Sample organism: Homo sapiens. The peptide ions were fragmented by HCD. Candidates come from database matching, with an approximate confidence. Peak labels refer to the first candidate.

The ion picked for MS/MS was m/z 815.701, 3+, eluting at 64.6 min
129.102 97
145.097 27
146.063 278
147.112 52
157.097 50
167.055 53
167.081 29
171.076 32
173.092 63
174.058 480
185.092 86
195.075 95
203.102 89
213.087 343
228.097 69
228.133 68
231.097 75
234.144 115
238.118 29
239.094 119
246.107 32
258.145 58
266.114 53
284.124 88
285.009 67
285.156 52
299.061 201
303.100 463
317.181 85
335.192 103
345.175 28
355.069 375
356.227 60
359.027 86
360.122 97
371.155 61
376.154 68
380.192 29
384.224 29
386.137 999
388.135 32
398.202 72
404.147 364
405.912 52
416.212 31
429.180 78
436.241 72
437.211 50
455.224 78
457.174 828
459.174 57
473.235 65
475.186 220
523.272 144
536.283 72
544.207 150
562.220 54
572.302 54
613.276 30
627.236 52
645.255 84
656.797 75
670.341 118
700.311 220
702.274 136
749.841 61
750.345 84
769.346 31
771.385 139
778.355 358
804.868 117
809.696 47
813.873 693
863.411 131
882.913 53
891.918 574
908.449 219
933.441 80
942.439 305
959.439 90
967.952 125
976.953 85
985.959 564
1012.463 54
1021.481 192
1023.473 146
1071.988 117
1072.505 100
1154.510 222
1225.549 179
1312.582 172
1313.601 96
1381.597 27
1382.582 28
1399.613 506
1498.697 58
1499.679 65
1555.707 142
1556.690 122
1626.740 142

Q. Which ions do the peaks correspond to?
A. y1 +K at 147.112, y2 +S at 234.144, y3 +T at 335.192, y4 +T at 436.241, y5 +S at 523.272, y6 +F at 670.341, y7 +T at 771.385, y8 +H at 908.449, y9 +D at 1023.473, y10 +M at 1154.510, y11 +A at 1225.549, y11^2+ at 613.276, y12 +S at 1312.582, y12^2+ at 656.797, y13 +S at 1399.613, y13^2+ at 700.311, y14 +V at 1498.697, y14^2+ at 749.841, y15 +G at 1555.707, y15^2+ at 778.355, y16 +A at 1626.740, y16^2+ at 813.873, y17^2+ +V at 863.411, y18^2+ +G at 891.918, y19^2+ +T at 942.439, y20^2+ +S at 985.959, y21^2+ +A at 1021.481, b1 +(ac)-M at 174.058, b2 +E at 303.100, b3 +T at 404.147, b4 +A at 475.186, b5 +S at 562.220, y1-H2O at 129.102, y3-H2O at 317.181, y13-H2O at 1381.597, y13-NH3 at 1382.582, y15-H2O^2+ at 769.346, y16-H2O^2+ at 804.868, y18-H2O^2+ at 882.913, y19-H2O^2+ at 933.441, y20-H2O^2+ at 976.953, y21-H2O^2+ at 1012.463, b3-H2O at 386.137, b4-H2O at 457.174, b5-H2O at 544.207, b6-H2O at 645.255, b7-H2O at 702.274, a1 at 146.063, a3 at 376.154, parent-H2O^3+ at 809.696, internal TA-CO at 145.097, internal GV at 157.097, internal TA at 173.092, internal TT-H2O at 185.092, internal TT at 203.102, internal ET-H2O at 213.087, internal STG-H2O at 228.097, internal GVA at 228.133, internal ET at 231.097, internal STG at 246.107, internal TGV at 258.145, internal GVAG at 285.156, internal STGV at 345.175, y14^2+ 13C at 750.345

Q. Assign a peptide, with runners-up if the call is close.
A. (ac)-METASTGVAGVSSAMDHTFSTTSK
Certainty: almost certain, 99%

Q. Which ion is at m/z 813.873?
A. For m/z 813.873, the assignment is y16^2+: the last 16 residues (AGVSSAMDHTFSTTSK), charge 2+.